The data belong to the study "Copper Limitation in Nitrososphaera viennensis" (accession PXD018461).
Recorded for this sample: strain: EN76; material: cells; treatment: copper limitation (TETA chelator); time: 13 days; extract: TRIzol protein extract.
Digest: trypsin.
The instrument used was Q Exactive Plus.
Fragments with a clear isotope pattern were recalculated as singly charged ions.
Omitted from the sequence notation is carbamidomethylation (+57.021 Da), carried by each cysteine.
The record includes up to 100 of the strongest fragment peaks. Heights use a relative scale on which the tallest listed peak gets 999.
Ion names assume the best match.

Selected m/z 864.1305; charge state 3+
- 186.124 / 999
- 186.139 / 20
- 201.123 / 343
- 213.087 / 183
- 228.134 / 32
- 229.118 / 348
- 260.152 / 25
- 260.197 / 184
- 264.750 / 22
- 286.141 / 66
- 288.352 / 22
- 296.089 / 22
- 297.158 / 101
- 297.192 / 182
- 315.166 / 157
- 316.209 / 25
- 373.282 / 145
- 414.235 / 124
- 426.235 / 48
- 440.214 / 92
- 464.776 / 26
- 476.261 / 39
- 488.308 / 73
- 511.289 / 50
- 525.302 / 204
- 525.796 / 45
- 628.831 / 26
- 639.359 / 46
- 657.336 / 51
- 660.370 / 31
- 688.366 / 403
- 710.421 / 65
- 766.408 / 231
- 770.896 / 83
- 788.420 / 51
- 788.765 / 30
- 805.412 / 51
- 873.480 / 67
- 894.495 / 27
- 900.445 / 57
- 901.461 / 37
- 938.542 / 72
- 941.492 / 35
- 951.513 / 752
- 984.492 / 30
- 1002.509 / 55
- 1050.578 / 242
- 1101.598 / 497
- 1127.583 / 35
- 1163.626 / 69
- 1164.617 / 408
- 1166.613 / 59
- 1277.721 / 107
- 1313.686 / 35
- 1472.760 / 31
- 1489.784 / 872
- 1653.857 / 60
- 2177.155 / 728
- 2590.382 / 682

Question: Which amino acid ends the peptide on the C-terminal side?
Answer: The residue is lysine (K).

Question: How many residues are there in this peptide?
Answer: Its length is 23 residues.

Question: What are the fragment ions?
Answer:
mz,ion
260.197,y2 +LK
373.282,y3 +L
488.308,y4 +D
766.408,y6 +YD
894.495,y7 +K
951.513,y8 +G
476.261,y8++
1050.578,y9 +V
525.796,y9++
1164.617,y10 +N
1277.721,y11 +I
639.359,y11++
1489.784,y13 +PD
2177.155,y19
229.118,b2 +VE
286.141,b3 +G
414.235,b4 +K
511.289,b5 +P
710.421,b7 +AK
938.542,b9 +EV
1101.598,b10 +Y
1313.686,b12 +PD
657.336,b12++
770.896,b14++ +IN
688.366,y12-NH3++
1472.760,y13-NH3
201.123,a2
2590.382,p
186.124,GK internal
213.087,PD internal
228.134,IN internal
297.158,EGK-H2O internal
297.192,KPA internal
315.166,EGK internal
426.235,PAKE internal
440.214,PDIN internal
525.302,PAKEV internal

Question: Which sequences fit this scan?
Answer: VEGKPAKEVYPDINVGKYDDLLK
P(correct): 0.99

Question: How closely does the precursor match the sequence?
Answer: The computed m/z is 864.1303; the error is therefore +0.3 ppm.